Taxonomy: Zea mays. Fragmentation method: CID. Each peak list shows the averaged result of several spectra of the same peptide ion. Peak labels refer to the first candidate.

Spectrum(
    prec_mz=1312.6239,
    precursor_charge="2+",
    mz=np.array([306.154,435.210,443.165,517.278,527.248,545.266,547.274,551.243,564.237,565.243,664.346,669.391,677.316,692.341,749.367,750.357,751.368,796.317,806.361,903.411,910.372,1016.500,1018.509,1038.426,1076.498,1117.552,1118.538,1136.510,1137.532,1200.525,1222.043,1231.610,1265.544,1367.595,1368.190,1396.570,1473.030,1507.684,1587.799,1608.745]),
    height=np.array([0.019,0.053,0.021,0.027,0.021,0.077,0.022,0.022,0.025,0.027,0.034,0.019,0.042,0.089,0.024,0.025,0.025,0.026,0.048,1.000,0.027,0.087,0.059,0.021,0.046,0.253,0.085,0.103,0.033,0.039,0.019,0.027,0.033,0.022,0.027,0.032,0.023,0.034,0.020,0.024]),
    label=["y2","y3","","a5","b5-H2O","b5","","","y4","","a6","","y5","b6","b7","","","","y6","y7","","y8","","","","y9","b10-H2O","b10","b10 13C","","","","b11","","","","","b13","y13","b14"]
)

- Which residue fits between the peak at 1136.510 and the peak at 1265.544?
  Observed difference: 129.034. Matching residue: glutamate (E). Residue mass: 129.043.

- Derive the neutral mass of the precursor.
  With 1.00728 as the proton mass, (m/z − 1.00728) × 2 = 2623.233 Da.

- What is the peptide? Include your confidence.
  1. LLC[+57.0215]SAFGC[+57.0215]QVEEITLPELEEMR: confident, 99%